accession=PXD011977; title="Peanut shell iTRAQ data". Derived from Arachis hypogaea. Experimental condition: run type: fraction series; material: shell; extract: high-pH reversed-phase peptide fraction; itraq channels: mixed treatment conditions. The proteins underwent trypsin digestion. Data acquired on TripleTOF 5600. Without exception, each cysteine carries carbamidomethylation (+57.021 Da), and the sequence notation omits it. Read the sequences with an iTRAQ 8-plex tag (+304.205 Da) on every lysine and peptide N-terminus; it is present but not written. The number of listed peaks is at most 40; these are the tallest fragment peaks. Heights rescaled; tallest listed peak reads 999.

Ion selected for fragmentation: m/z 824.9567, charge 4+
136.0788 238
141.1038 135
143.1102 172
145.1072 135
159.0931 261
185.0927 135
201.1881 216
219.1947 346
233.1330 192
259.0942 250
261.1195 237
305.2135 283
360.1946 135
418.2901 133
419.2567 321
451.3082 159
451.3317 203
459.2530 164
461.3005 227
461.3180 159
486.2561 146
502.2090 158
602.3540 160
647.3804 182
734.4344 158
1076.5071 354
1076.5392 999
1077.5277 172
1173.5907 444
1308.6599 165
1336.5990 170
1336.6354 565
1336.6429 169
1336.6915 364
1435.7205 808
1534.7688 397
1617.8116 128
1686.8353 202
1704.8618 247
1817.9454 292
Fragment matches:
  159.09 immonium W
  461.32 b1
  734.43 y3
  1076.54 b7
  1173.59 b8
  1308.66 a9
  1336.64 b9
  1435.72 b10
  1534.77 b11
  1617.81 b12-H2O
  1704.86 b13-H2O
  1817.95 b14-H2O
Peptide call: RPASNMDPYVVTSLIADTTILWKP
Match confidence: fairly confident
Mods: only the fixed ones; Molecular formula: C136[13C]14H242N36[15N]2O42S; Share of listed intensity explained: 41%; Cleavages seen: 7 of 23